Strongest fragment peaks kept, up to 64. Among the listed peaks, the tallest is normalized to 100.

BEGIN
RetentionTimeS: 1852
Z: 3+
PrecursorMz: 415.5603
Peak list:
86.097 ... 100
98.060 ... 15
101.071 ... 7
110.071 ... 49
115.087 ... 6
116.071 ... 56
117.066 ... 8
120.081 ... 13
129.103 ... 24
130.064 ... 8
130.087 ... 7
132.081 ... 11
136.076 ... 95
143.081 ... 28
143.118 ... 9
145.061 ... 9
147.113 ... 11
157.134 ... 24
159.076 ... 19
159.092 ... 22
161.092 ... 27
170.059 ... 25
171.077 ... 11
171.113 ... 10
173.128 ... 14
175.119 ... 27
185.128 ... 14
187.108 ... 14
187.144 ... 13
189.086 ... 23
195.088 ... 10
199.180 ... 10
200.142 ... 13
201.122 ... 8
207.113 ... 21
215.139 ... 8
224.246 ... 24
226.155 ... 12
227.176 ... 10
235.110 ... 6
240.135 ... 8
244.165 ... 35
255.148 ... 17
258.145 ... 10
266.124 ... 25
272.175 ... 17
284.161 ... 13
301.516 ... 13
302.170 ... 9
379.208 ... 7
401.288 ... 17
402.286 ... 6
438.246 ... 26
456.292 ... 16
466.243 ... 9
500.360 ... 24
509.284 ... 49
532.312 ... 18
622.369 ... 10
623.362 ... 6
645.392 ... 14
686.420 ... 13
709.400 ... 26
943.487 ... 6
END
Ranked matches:
  STLAYSLAGHPK (confident, 99%)
Formula: C56H89N15O17; Explained intensity: 58%; Bonds covered: 8 of 11; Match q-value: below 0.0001; Taxon: Streptomyces peucetius; Observed mass: 1243.659 Da
Peak annotations: 86.097 -> immonium L/I; 136.076 -> immonium Y; 509.284 -> y5; 110.071 -> immonium H; 244.165 -> y2; 161.092 -> a2; 438.246 -> y4; 709.400 -> y7; 266.124 -> int AGH; 129.103 -> y1-H2O; 157.134 -> int LA-CO; 189.086 -> b2; 207.113 -> int AY-CO; 255.148 -> y5++; 173.128 -> int SL-CO; 185.128 -> int LA; 187.144 -> int TL-CO; 284.161 -> b3-H2O; 226.155 -> y2-H2O; 147.113 -> y1; 171.077 -> b2-H2O; 195.088 -> int GH; 622.369 -> y6; 302.170 -> b3; 215.139 -> int TL; 201.122 -> int SL; 130.087 -> y1-NH3; 379.208 -> int LAGH; 235.110 -> int AY; 943.487 -> y9

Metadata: Sampled organism(s): Streptomyces peucetius subsp. caesius. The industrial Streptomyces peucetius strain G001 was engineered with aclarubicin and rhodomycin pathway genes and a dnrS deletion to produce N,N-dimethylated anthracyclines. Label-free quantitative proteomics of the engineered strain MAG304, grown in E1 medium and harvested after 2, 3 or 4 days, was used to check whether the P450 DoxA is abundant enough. Proteins were digested with trypsin. Instrument: Q Exactive HF; fragmentation: HCD.